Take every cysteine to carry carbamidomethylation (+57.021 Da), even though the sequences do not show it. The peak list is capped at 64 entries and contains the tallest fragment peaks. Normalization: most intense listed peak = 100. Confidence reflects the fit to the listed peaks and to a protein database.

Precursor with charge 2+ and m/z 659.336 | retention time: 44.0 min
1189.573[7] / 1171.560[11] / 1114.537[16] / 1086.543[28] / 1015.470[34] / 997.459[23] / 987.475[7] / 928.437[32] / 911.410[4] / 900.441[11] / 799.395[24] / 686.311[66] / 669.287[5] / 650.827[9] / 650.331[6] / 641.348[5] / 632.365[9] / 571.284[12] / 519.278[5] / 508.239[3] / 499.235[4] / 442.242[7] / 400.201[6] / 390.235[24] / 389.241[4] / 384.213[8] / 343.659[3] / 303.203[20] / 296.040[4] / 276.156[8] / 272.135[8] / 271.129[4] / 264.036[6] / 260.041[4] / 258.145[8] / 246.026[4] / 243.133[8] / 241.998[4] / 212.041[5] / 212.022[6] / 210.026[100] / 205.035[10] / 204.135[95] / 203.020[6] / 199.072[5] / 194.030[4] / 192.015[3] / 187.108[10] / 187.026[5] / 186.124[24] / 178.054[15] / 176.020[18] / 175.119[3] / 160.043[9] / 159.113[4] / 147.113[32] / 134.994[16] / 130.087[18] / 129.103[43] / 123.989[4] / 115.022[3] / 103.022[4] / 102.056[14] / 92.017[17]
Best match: DAVREIDDSIGK
Estimated confidence: 0.65
Runners-up: DAVREDIDSIGK, 0.20
Labelled peaks (top candidate): immonium E (102.056), y1-H2O (129.103), y1-NH3 (130.087), y1 (147.113), y2-H2O (186.124), y2-NH3 (187.108), y2 (204.135), a3 (258.145), b7++ (400.201), b4 (442.242), y5 (519.278), b5 (571.284), precursor-H2O++ (650.331), precursor-NH3++ (650.827), b7 (799.395), a10 (1086.543), b10 (1114.537), b11 (1171.560)

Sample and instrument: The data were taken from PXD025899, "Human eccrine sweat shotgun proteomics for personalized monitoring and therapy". Sampled organism(s): Homo sapiens. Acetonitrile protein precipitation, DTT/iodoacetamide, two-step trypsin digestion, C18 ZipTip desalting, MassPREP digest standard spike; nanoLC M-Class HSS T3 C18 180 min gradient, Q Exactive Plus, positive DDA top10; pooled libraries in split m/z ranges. Recorded for this sample: run type: pooled QC. Digestion protease: trypsin. The instrument in this experiment was Q Exactive Plus; ions were fragmented by HCD.